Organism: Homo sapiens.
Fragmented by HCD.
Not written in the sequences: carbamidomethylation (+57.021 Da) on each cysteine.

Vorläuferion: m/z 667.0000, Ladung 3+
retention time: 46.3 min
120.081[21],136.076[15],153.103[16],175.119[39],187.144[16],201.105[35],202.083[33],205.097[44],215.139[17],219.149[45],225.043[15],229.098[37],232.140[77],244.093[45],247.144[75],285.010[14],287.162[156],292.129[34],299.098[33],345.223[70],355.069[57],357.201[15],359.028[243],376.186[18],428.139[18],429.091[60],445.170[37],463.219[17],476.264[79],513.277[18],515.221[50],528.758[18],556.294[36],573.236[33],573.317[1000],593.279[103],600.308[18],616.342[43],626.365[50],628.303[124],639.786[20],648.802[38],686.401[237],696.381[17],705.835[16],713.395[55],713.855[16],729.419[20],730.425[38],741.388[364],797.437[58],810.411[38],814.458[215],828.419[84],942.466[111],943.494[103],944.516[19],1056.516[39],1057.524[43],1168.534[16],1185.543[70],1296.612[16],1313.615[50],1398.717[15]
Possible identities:
1) DQRDLISNNEQLPMLGR (very likely)
Modified residues: none | Molecular formula: C82H139N27O29S | Precursor mass error: -8.5 ppm | Cleavages seen: 14 of 16 | Protein match: HLA class II histocompatibility antigen gamma chain (CD74, P04233) | Organism: Homo sapiens | Neutral mass: 1997.978 Da
Annotation: y1 at 175.119 | y2 at 232.140 | y3 at 345.223 | y4 at 476.264 | y5 at 573.317 | y5^2 at 287.162 | y6 at 686.401 | y7 at 814.458 | y8 at 943.494 | b2 at 244.093 | b4 at 515.221 | b5 at 628.303 | b6 at 741.388 | b7 at 828.419 | b8 at 942.466 | b9 at 1056.516 | b9^2 at 528.758 | b10 at 1185.543 | b10^2 at 593.279 | b11 at 1313.615 | b12^2 at 713.855 | y5-NH3 at 556.294 | y7-NH3 at 797.437 | b7-H2O at 810.411 | b8-NH3^2 at 463.219 | b10-NH3 at 1168.534 | b11-NH3^2 at 648.802 | a5 at 600.308 | a6 at 713.395 | int. SN at 202.083 | int. SNNE at 445.170 | int. QRDL at 513.277 | b9 13C at 1057.524